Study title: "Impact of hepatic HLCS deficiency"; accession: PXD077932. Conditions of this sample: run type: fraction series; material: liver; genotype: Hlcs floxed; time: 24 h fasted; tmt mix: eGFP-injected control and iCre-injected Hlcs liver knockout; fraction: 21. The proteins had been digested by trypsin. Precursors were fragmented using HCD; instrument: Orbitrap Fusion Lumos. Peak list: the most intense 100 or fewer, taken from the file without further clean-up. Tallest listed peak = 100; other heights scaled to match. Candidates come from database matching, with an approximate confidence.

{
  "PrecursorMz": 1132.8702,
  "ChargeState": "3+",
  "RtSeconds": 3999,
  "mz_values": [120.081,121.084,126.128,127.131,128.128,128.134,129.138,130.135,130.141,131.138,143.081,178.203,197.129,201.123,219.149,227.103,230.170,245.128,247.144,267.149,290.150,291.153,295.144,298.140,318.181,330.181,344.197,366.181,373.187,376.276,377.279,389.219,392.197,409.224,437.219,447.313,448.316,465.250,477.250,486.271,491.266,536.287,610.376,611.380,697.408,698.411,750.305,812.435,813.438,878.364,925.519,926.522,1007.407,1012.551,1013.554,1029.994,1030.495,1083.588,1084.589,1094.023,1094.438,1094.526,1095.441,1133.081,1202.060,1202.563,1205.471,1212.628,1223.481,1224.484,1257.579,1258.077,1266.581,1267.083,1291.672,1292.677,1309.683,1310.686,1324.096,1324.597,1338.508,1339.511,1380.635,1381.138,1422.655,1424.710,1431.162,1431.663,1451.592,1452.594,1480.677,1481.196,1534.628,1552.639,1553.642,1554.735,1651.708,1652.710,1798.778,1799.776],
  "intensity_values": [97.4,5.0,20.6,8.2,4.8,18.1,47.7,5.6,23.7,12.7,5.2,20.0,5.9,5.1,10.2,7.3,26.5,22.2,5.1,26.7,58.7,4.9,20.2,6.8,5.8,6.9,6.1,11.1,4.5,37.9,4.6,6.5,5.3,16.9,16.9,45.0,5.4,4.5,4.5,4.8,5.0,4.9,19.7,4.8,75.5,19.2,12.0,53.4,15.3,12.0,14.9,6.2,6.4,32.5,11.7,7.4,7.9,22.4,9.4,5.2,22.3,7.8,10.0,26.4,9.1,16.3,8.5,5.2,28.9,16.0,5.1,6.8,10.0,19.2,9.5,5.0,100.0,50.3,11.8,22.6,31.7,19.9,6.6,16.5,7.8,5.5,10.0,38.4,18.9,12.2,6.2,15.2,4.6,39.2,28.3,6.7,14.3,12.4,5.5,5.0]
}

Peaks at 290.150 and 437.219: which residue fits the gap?
Gap 147.069: phenylalanine (F), residue mass 147.068.

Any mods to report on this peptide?
Yes, it is modified: a TMT 6/10/11-plex tag on K28.

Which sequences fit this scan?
{"AAFFVTLDESEQGYREEDPEASIDSYAK[+229.1629]": 0.99}

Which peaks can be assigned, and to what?
y1 376.276, y2 447.313, y3 610.376, y4 697.408, y5 812.435, y6 925.519, y7 1012.551, y8 1083.588, y9 1212.628, y10 1309.683, y11 1424.710, y16++ 1029.994, y17++ 1094.023, y19++ 1202.060, y20++ 1266.581, y21++ 1324.096, y22++ 1380.635, y23++ 1431.162, b2 143.081, b3 290.150, b4 437.219, b5 536.287, y10-H2O 1291.672, y20-H2O++ 1257.579, y23-NH3++ 1422.655, a4 409.224, int VT 201.123, int FV-CO 219.149, int PE 227.103, int FV 247.144, int FF-CO 267.149, int FF 295.144, int PEA 298.140, int AFF 366.181, int AFFV 465.250, immonium F 120.081, whole tag 230.170, reporter 126.128, reporter 127.131, reporter 128.128, reporter 128.134, reporter 129.138, reporter 130.135, reporter 130.141, reporter 131.138, immonium F iso1 121.084, b3 iso1 291.153, y1 iso1 377.279, y2 iso1 448.316, y3 iso1 611.380, y4 iso1 698.411, y5 iso1 813.438, y6 iso1 926.522, y7 iso1 1013.554, y16++ iso1 1030.495, y8 iso1 1084.589, y17++ iso1 1094.526, y19++ iso1 1202.563, y20-H2O++ iso1 1258.077, y20++ iso1 1267.083, y10-H2O iso1 1292.677, y10 iso1 1310.686, y21++ iso1 1324.597, y22++ iso1 1381.138